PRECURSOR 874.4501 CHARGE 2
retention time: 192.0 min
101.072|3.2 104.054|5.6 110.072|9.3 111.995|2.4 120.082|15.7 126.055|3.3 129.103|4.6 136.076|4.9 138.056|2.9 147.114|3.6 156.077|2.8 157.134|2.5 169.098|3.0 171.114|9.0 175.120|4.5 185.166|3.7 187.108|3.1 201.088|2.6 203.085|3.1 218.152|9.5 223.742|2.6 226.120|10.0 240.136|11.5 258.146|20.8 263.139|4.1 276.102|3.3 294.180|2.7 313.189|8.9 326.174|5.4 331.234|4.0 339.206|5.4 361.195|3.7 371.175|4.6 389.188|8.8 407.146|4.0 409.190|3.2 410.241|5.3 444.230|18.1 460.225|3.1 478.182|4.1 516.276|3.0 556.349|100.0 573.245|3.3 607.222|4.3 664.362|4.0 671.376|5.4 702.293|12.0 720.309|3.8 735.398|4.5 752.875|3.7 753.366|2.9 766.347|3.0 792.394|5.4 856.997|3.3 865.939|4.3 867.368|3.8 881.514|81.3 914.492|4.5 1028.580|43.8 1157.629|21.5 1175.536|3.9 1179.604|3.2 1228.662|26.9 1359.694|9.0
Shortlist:
- LGSMMAEFPLDPQLAK (confidence 0.99)
Modified residues: none
Error: +9.8 ppm
Bonds covered: 12 of 15
Protein match: ATP-dependent RNA helicase DHX15 (DHX15, O43143)
Position in protein: 558-573
Protein's organism: Homo sapiens
Matched peaks: y5 (556.349), y8 (881.514), y9 (1028.580), y11 (1228.662), y10 (1157.629), b3 (258.146), imm. F (120.082), b7-H2O (702.293), b3-H2O (240.136), internal PQ (226.120), y2 (218.152), b2 (171.114), y12 (1359.694), internal QLA (313.189), b4 (389.188), imm. M (104.054), y6 (671.376), internal PLD (326.174), internal PQL (339.206), internal PQLA (410.241), b4-H2O (371.175), y1-H2O (129.103), p-NH3^2 (865.939), y3 (331.234), internal GSMM (407.146), b7 (720.309), a4 (361.195), y1 (147.114), internal GSM (276.102), imm. Q (101.072), internal MA (203.085), internal AE (201.088)

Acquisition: The sample comes from Homo sapiens. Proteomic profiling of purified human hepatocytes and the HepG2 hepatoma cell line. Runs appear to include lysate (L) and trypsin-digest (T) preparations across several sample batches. Conditions of this sample: method: Q Exactive, LC-MS/MS. Fragmentation: HCD.